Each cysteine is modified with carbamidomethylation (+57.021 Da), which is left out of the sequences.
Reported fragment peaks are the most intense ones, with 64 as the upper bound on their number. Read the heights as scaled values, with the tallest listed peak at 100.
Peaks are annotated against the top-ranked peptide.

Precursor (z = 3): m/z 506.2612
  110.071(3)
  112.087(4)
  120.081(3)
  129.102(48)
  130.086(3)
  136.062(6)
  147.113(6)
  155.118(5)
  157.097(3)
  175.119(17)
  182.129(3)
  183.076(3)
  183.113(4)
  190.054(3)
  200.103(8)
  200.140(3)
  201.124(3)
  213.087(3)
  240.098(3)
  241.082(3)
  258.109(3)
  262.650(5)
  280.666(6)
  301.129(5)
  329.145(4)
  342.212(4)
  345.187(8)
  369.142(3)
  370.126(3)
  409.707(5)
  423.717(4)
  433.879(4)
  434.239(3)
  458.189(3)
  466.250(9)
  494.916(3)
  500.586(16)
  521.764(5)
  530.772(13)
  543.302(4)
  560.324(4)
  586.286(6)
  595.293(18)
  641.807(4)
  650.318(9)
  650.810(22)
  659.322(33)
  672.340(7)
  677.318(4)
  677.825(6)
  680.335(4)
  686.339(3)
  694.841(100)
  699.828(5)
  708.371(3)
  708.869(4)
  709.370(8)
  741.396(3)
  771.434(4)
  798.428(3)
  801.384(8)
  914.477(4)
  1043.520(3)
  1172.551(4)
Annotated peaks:
| m/z | ion |
|---|---|
| 175.12 | y1 +R |
| 560.32 | y4 +QTR |
| 280.67 | y4(2+) |
| 345.19 | y5(2+) +E |
| 409.71 | y6(2+) +E |
| 466.25 | y7(2+) +L |
| 530.77 | y8(2+) +E |
| 595.29 | y9(2+) +Q[Deamidated] |
| 659.32 | y10(2+) +Q |
| 694.84 | y11(2+) +A |
| 200.14 | b2 +KA |
| 586.29 | b5 +QQ[Deamidated]E |
| 543.30 | y4-NH3 |
| 672.34 | y5-NH3 |
| 801.38 | y6-NH3 |
| 521.76 | y8-H2O(2+) |
| 1172.55 | y9-NH3 |
| 650.32 | y10-H2O(2+) |
| 650.81 | y10-NH3(2+) |
| 182.13 | b2-H2O |
| 183.11 | b2-NH3 |
| 500.59 | parent-NH3(3+) |
| 200.10 | internal AQ |
| 258.11 | internal QQ[Deamidated] |
| 329.15 | internal AQQ[Deamidated] |
| 458.19 | internal AQQ[Deamidated]E |
| 112.09 | R-NH3 immonium |
Candidate: KAQQ[Deamidated]ELEEQTRR
Probability correct: 99%
Lower-ranked matches: none close
Modified residues: deamidation on Q4
Formula: C61H105N21O24
Calculated monoisotopic mass: 1515.7641 Da
Intensity explained: 63%
Protein: Moesin (MSN, P26038)

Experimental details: Origin (species): Homo sapiens. Recorded for this sample: clinical group: histologically normal; time: adult; material: platelets; extract: SDS-PAGE gel protein fractionation; method: gel fractionation, LTQ Orbitrap Elite; fraction: 08. The digesting enzyme was trypsin. Fragmented using HCD.